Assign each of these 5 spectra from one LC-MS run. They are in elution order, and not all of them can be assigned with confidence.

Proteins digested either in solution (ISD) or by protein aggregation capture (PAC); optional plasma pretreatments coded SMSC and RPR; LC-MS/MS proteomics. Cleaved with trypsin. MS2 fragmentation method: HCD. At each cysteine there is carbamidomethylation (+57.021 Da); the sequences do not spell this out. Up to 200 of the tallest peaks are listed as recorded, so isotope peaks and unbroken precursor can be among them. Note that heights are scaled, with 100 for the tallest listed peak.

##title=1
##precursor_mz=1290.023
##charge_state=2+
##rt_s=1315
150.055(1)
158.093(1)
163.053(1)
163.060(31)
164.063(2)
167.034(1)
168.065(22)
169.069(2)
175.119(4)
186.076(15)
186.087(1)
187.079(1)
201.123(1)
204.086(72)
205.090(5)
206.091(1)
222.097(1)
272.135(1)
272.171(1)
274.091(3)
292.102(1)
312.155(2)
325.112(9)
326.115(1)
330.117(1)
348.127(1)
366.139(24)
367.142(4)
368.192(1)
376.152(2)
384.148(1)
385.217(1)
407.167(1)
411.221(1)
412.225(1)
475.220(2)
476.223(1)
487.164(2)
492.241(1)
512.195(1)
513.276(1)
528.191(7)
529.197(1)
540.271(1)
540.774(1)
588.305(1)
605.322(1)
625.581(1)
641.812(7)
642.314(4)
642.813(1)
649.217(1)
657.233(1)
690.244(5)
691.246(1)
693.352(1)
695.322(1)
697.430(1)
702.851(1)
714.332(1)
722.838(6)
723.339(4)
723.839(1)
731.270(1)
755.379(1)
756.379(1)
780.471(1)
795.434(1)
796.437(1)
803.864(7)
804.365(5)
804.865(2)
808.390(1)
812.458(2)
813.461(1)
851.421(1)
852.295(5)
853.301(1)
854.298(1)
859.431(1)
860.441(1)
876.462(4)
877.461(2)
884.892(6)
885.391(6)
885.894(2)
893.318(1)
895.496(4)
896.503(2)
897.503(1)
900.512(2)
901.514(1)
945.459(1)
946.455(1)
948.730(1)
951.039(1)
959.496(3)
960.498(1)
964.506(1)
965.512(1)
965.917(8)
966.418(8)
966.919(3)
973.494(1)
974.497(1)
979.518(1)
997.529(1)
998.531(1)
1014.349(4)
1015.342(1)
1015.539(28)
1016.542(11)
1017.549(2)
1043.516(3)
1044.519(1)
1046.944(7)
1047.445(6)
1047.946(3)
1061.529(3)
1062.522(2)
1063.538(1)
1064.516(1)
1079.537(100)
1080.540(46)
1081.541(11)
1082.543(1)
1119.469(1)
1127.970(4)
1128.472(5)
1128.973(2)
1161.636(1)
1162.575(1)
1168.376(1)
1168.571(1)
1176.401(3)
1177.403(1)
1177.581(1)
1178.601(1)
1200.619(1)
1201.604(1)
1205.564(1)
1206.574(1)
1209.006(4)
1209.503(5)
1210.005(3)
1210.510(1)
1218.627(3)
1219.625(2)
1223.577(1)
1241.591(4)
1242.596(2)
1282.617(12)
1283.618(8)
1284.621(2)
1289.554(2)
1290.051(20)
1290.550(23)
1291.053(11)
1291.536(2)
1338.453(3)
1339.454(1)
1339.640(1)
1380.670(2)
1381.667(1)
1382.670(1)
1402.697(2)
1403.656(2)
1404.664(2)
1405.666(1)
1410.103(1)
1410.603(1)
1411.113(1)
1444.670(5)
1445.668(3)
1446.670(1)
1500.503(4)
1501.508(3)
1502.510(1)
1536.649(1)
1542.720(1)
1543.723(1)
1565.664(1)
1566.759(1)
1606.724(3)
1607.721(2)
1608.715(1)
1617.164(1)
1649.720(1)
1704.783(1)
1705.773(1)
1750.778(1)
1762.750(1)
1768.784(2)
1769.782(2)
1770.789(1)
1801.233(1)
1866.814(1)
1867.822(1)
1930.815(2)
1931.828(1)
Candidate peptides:
* DLM[Oxidation]VINR carrying about 1703 Da of N-glycan of unsettled composition - probable, 90%
Peak identities: HexNAc-2H2O (168.07), HexNAc-2H2O iso1 (169.07), y1 (175.12), HexNAc-H2O (186.08), HexNAc-H2O iso1 (187.08), HexNAc (204.09), HexNAc iso1 (205.09), HexNAc iso2 (206.09), b3-CH4SO (312.16), HexHexNAc (366.14), HexHexNAc iso1 (367.14), b3 (376.15), b4-CH4SO (411.22), b4-CH4SO iso1 (412.23), b4 (475.22), b4 iso1 (476.22), Hex2HexNAc (528.19), Hex2HexNAc iso1 (529.20), Y1(2+) (540.27), Y1(2+) iso1 (540.77), Y2(2+) (641.81), Y2(2+) iso1 (642.31), Y2(2+) iso2 (642.81), Y3(2+) (722.84), Y3(2+) iso1 (723.34), Y3(2+) iso2 (723.84), Y4(2+) (803.86), Y4(2+) iso1 (804.37), Y4(2+) iso2 (804.87), Y0 (876.46), Y0 iso1 (877.46), Y5(2+) (884.89), Y5(2+) iso1 (885.39), Y5(2+) iso2 (885.89), Y1 (1079.54), Y1 iso1 (1080.54), Y1 iso2 (1081.54), Y1 iso3 (1082.54), Y2 (1282.62), Y2 iso1 (1283.62), Y2 iso2 (1284.62), Y3 (1444.67), Y3 iso1 (1445.67), Y3 iso2 (1446.67), Y4 (1606.72), Y4 iso1 (1607.72), Y4 iso2 (1608.72), Y5 (1768.78), Y5 iso1 (1769.78), Y5 iso2 (1770.79)

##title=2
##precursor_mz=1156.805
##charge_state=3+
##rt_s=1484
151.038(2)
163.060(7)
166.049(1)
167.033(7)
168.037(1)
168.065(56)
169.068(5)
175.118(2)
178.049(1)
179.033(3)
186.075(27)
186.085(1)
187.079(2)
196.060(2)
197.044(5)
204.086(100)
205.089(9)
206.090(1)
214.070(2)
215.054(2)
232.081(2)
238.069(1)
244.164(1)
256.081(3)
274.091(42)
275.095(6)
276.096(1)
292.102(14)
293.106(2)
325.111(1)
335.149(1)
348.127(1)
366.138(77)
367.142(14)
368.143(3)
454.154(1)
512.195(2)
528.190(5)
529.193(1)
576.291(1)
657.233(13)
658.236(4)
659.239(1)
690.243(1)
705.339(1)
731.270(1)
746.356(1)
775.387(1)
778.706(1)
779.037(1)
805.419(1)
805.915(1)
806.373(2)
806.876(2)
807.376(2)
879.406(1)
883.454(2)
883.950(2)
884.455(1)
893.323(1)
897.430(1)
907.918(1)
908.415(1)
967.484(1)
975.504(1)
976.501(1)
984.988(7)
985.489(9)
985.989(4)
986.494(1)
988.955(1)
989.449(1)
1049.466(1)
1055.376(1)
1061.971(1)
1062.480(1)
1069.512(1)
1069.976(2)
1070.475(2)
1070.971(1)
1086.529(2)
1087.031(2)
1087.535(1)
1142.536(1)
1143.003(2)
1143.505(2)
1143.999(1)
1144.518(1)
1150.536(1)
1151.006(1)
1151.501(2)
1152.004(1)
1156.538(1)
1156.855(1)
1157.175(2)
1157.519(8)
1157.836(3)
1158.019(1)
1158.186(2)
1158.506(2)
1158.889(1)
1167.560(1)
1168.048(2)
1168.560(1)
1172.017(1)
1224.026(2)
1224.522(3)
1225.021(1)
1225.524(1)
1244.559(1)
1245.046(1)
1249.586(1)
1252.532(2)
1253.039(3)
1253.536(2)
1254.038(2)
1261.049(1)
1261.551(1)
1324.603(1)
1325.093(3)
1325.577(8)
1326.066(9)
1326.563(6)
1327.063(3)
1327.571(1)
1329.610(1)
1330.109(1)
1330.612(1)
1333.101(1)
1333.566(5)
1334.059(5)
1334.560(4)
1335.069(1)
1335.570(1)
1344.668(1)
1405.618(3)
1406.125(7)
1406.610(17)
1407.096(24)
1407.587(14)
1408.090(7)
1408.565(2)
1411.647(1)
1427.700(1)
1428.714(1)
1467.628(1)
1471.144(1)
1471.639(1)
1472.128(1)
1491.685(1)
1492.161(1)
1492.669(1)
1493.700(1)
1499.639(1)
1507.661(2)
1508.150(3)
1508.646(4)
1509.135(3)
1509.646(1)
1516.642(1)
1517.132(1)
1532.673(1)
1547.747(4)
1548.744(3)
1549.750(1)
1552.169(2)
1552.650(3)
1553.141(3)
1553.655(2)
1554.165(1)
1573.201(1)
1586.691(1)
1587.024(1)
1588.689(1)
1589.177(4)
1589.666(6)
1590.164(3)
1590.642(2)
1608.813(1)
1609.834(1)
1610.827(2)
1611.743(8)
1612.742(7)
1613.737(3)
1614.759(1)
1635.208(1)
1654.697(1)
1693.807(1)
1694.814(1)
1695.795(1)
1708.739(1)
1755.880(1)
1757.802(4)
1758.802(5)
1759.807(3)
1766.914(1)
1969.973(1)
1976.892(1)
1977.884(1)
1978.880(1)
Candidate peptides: unidentified

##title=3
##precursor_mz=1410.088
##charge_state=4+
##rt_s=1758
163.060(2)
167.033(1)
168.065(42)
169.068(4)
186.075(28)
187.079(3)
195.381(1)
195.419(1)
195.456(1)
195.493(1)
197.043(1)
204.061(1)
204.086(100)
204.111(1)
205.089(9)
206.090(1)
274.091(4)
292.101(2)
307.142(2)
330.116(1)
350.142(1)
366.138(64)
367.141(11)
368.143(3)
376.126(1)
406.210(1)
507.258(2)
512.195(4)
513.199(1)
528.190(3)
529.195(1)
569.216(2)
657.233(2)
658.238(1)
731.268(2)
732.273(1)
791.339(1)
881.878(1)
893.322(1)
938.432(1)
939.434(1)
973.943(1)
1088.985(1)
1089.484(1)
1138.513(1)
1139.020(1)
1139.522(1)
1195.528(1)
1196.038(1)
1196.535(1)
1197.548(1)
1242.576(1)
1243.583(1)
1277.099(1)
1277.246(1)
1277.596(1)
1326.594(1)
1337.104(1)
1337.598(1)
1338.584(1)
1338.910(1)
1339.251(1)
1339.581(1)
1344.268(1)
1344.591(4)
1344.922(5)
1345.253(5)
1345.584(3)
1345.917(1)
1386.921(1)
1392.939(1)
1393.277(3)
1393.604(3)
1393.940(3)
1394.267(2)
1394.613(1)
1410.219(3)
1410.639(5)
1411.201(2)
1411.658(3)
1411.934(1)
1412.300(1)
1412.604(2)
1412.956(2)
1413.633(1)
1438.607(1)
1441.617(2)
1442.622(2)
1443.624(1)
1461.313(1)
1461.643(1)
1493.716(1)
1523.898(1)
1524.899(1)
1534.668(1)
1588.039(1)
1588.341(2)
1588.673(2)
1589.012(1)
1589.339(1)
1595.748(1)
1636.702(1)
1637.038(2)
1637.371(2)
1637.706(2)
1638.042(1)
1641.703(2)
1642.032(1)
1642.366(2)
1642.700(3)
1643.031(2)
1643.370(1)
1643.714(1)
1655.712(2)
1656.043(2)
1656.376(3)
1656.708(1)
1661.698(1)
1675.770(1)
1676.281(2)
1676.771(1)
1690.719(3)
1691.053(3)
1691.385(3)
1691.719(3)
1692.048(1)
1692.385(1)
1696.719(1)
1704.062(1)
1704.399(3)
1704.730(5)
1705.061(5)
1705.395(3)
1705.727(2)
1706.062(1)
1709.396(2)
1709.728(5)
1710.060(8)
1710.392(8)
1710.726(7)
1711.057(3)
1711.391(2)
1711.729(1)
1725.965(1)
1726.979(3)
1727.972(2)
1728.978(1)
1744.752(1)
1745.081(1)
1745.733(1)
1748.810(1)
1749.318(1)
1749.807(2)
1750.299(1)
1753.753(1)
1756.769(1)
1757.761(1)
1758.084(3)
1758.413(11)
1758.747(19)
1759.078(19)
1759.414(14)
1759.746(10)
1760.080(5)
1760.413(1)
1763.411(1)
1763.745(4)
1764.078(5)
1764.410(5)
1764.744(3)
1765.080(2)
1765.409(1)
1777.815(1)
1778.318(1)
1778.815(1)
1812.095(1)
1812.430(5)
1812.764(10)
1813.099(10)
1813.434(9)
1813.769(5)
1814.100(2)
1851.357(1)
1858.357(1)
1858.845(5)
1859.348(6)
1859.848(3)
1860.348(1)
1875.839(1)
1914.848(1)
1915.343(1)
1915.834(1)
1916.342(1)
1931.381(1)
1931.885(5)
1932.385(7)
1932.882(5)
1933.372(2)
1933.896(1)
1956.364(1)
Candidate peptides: unknown

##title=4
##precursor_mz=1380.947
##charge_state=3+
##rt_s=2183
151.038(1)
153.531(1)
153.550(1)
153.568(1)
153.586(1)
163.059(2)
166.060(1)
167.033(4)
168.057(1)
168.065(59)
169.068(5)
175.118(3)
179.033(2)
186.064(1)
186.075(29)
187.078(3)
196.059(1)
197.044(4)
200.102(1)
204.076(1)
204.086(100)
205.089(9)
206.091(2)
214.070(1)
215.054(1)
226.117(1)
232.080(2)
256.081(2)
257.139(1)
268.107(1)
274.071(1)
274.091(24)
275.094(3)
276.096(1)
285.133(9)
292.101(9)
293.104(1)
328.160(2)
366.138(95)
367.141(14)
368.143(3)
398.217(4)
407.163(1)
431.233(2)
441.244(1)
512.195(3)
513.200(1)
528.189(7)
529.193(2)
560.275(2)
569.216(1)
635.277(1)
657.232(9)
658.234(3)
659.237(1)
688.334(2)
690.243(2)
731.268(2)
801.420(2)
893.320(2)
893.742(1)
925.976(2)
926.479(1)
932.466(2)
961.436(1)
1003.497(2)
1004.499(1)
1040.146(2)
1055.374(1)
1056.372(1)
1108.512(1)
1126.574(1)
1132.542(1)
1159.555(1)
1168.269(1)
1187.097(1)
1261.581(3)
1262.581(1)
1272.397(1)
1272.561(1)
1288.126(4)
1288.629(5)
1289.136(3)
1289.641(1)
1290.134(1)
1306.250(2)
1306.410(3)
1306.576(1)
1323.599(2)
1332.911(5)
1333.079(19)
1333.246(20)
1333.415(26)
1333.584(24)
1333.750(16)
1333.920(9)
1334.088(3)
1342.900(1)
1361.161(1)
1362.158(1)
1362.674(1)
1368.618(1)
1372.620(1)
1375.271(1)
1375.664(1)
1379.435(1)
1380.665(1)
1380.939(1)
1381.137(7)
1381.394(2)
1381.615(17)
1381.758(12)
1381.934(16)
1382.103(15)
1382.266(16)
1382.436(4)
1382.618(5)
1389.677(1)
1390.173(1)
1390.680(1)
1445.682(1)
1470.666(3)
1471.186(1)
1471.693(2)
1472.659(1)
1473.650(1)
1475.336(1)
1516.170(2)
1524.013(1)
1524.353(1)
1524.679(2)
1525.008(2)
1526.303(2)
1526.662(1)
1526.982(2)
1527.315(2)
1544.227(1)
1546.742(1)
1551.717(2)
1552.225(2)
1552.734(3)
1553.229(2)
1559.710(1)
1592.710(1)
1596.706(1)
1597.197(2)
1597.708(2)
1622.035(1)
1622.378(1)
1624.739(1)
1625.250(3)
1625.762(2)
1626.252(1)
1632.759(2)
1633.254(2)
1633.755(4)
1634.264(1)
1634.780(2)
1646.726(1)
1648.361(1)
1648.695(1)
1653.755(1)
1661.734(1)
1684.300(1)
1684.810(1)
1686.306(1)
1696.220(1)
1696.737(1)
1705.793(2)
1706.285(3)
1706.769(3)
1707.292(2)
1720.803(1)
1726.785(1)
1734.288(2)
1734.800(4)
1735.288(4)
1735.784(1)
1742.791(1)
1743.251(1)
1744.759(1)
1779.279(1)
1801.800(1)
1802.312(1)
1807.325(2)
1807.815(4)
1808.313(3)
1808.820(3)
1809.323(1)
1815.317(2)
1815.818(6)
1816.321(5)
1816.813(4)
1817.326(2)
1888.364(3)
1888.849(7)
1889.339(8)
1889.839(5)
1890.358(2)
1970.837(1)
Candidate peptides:
* AQQLLANSTALEEAMLQEQQR plus an N-glycan near 1769 Da; its composition is open - probable, 90%
Peak identities: HexNAc-2H2O (168.07), HexNAc-2H2O iso1 (169.07), y1 (175.12), HexNAc-H2O (186.08), HexNAc-H2O iso1 (187.08), HexNAc (204.09), HexNAc iso1 (205.09), HexNAc iso2 (206.09), b3 (328.16), HexHexNAc (366.14), HexHexNAc iso1 (367.14), HexHexNAc iso2 (368.14), y3 (431.23), b4 (441.24), HexHexNAcFuc (512.20), HexHexNAcFuc iso1 (513.20), Hex2HexNAc (528.19), Hex2HexNAc iso1 (529.19), y4 (560.28), y5 (688.33), y6 (801.42), y7 (932.47), y8 (1003.50), y8 iso1 (1004.50), y9 (1132.54), y10 (1261.58), y10 iso1 (1262.58), Y1(2+) (1288.13), Y1(2+) iso1 (1288.63), Y1(2+) iso2 (1289.14), Y1(2+) iso3 (1289.64), parent(3+) (1380.94), y12 (1445.68), Y4(2+) (1551.72), Y4(2+) iso1 (1552.23), Y4(2+) iso2 (1552.73), Y4(2+) iso3 (1553.23), Y5(2+) (1632.76), Y5(2+) iso1 (1633.25), y14 (1633.76)

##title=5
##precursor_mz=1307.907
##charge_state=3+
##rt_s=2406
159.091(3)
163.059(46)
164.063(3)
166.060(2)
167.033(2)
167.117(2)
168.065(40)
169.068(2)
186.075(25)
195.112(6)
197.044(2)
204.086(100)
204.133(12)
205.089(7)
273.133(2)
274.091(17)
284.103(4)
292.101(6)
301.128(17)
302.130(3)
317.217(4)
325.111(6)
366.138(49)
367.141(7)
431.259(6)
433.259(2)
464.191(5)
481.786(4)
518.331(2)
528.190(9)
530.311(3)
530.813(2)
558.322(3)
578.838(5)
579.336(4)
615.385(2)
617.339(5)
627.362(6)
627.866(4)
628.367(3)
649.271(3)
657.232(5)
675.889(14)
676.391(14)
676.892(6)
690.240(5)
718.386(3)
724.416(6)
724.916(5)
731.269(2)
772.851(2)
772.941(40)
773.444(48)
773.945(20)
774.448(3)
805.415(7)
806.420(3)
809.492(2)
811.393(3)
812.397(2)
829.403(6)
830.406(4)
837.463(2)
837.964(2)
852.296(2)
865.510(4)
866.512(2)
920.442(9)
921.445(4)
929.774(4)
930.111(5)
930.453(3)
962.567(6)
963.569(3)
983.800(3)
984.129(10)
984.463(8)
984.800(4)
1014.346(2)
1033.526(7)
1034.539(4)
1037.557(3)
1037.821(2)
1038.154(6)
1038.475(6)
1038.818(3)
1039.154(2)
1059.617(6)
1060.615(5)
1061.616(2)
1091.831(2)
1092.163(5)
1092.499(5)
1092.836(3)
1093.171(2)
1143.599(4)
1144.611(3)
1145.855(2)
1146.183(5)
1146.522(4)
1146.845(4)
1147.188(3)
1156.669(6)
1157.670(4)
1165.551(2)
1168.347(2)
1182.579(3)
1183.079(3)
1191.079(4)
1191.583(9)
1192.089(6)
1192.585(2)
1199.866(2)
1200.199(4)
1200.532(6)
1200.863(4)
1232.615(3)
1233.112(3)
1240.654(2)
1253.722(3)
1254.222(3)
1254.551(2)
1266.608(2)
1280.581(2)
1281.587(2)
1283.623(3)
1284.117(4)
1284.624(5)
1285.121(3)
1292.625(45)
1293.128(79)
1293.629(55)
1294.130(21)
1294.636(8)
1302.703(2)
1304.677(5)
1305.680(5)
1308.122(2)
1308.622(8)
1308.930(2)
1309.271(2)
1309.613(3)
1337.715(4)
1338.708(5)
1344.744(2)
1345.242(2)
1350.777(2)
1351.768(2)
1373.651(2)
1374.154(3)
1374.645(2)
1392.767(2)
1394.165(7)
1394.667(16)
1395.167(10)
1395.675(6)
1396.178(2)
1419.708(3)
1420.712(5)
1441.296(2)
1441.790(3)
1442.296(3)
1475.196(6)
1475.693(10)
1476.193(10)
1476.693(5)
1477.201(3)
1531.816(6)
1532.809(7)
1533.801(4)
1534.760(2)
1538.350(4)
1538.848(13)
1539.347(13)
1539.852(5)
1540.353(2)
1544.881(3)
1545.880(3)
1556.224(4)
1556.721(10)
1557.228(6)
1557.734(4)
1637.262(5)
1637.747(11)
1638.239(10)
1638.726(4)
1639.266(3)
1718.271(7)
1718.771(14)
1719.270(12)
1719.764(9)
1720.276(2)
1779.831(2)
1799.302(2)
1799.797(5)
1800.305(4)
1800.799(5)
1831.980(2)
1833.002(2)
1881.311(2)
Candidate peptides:
* YHYNASLLDGTLLDSTWNLGK with an N-glycan of about 1541 Da, composition not settled - probable, 90%
Peak identities: Imm-W (159.09), HexNAc-2H2O (168.07), HexNAc-2H2O iso1 (169.07), HexNAc-H2O (186.08), HexNAc (204.09), y2 (204.13), HexNAc iso1 (205.09), b2 (301.13), b2 iso1 (302.13), y3 (317.22), HexHexNAc (366.14), HexHexNAc iso1 (367.14), y4 (431.26), b3 (464.19), Hex2HexNAc (528.19), y5 (617.34), b5 (649.27), y6 (718.39), y7 (805.42), y7 iso1 (806.42), y8 (920.44), y8 iso1 (921.45), Y2(3+) (929.77), Y2(3+) iso1 (930.11), Y2(3+) iso2 (930.45), Y3(3+) (983.80), Y3(3+) iso1 (984.13), Y3(3+) iso2 (984.46), Y3(3+) iso3 (984.80), y9 (1033.53), Y4(3+) (1037.82), Y4(3+) iso1 (1038.15), Y5(3+) (1091.83), Y5(3+) iso1 (1092.16), Y5(3+) iso2 (1092.50), Y5(3+) iso3 (1092.84), Y0(2+) (1191.08), Y0(2+) iso1 (1191.58), Y0(2+) iso2 (1192.09), Y0(2+) iso3 (1192.59), Y1(2+) (1292.63), Y1(2+) iso1 (1293.13), Y1(2+) iso2 (1293.63), Y1(2+) iso3 (1294.13), y12 (1304.68), y12 iso1 (1305.68), Y2(2+) (1394.17), Y2(2+) iso1 (1394.67), Y2(2+) iso2 (1395.17), Y2(2+) iso3 (1395.68), y13 (1419.71), y13 iso1 (1420.71), Y3(2+) (1475.20), Y3(2+) iso1 (1475.69), Y3(2+) iso2 (1476.19), Y3(2+) iso3 (1476.69), Y4(2+) (1556.22), Y4(2+) iso1 (1556.72), Y4(2+) iso2 (1557.23), Y4(2+) iso3 (1557.73)